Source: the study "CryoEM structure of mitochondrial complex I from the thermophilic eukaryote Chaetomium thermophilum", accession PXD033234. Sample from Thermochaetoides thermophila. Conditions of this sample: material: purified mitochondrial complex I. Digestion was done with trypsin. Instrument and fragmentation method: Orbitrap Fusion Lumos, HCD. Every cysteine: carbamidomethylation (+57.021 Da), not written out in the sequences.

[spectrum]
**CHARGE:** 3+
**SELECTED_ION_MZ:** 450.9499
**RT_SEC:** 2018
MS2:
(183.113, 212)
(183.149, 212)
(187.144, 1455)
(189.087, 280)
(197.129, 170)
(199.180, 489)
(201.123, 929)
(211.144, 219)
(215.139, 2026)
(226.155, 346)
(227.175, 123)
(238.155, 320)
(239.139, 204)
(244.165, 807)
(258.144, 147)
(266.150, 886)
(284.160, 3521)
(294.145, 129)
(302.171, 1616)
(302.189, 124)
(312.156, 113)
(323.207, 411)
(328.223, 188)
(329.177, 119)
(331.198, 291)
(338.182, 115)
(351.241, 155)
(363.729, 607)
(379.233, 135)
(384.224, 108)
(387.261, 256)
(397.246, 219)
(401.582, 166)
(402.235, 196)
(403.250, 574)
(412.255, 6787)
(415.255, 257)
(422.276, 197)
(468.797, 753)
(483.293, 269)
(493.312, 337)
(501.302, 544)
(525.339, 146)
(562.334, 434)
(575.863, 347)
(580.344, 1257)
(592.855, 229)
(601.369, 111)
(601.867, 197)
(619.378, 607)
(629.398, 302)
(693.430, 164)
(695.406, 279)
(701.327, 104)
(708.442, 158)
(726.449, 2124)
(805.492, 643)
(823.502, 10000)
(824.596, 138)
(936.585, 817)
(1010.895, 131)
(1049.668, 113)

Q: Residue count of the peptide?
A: Length: 13 residues.

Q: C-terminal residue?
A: K, lysine.

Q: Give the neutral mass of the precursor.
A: That works out to 1349.828 Da: (m/z − 1.00728) × 3.

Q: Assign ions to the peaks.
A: 244.17 [y2 +PK], 331.20 [y3 +S], 402.24 [y4 +A], 501.30 [y5 +V], 629.40 [y6 +K], 726.45 [y7 +P], 363.73 [y7^2], 823.50 [y8 +P], 412.26 [y8^2], 936.59 [y9 +I], 468.80 [y9^2], 1049.67 [y10 +L], 525.34 [y10^2], 575.86 [y11^2 +T], 619.38 [y12^2 +S], 201.12 [b2 +LS], 302.17 [b3 +T], 415.26 [b4 +L], 226.16 [y2-H2O], 384.22 [y4-H2O], 483.29 [y5-H2O], 708.44 [y7-H2O], 805.49 [y8-H2O], 403.25 [y8-H2O^2], 183.11 [b2-H2O], 284.16 [b3-H2O], 397.25 [b4-H2O], 387.26 [a4], 183.15 [internal IP-CO], 187.14 [internal TL-CO], 189.09 [internal ST], 197.13 [internal TL-H2O], 199.18 [internal LI-CO], 211.14 [internal IP], 215.14 [internal TL], 227.18 [internal LI], 258.14 [internal VAS], 323.21 [internal PPK], 328.22 [internal TLI], 422.28 [internal PPKV], 493.31 [internal PPKVA], 580.34 [internal PPKVAS]

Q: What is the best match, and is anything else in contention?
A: LSTLIPPKVASPK
Estimated probability: 99%

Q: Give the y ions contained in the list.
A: y2, y3, y4, y5, y6, y7, y8, y9, y10, y11 and y12.

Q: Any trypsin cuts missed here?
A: The enzyme failed to cut after K8, giving a count of 1.